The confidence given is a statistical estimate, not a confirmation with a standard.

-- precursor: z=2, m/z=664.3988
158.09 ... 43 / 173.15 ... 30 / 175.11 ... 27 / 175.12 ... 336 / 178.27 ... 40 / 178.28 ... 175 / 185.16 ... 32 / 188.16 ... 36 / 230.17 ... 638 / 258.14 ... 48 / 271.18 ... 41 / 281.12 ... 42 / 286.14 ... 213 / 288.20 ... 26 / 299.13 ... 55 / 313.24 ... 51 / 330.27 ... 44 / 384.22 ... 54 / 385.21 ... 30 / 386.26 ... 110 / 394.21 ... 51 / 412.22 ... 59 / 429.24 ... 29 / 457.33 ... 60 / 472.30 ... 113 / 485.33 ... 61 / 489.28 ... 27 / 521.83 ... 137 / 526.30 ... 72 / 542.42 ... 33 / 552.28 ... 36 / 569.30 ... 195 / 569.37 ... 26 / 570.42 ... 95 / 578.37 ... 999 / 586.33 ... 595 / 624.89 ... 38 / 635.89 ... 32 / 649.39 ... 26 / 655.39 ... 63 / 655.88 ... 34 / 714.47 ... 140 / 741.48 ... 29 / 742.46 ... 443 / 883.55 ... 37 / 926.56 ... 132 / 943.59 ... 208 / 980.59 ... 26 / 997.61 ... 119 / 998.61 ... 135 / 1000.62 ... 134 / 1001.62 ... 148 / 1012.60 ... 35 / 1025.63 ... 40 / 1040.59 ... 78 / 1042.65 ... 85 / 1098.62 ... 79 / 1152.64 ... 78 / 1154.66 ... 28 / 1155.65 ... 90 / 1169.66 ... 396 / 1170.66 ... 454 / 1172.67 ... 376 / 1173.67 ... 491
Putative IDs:
* GDLVK(tmt)PGGSLR	80%
* GDLVK(tmt)PGGSIR	15%
Neutral mass: 1326.783 Da
Peaks accounted for (first sequence): {"578.37": "y(9)^2+", "230.17": "whole tag", "586.33": "y(6)", "742.46": "b(5)", "175.12": "y(1)", "286.14": "b(3)", "943.59": "y(7)", "569.30": "y(6)-NH3", "714.47": "a(5)", "521.83": "y(8)^2+", "926.56": "y(7)-NH3", "472.30": "y(7)^2+", "570.42": "internal-LVK(tmt)", "1042.65": "y(8)", "1040.59": "b(9)", "655.39": "precursor-H2O^2+", "457.33": "internal-VK(tmt)", "412.22": "internal-PGGSL", "299.13": "internal-PGGS", "258.14": "a(3)", "158.09": "y(1)-NH3", "271.18": "y(2)-NH3", "1025.63": "y(8)-NH3", "1012.60": "a(9)", "655.88": "precursor-NH3^2+", "635.89": "y(10)^2+", "385.21": "b(4)", "489.28": "y(5)", "569.37": "y(9)-H2O^2+", "288.20": "y(2)"}

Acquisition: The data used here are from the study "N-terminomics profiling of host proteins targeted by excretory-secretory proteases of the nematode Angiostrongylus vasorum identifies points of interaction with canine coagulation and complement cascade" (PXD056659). The study covers Canis lupus familiaris and Angiostrongylus vasorum. The sample: material: serum; health: healthy; tmt channels: Angiostrongylus vasorum ESP-treated and PBS control, 5 dogs each; extract: post-polymer N-terminal peptides (TAILS). Proteolysis was carried out with trypsin. Acquisition: HCD on Orbitrap Fusion Lumos.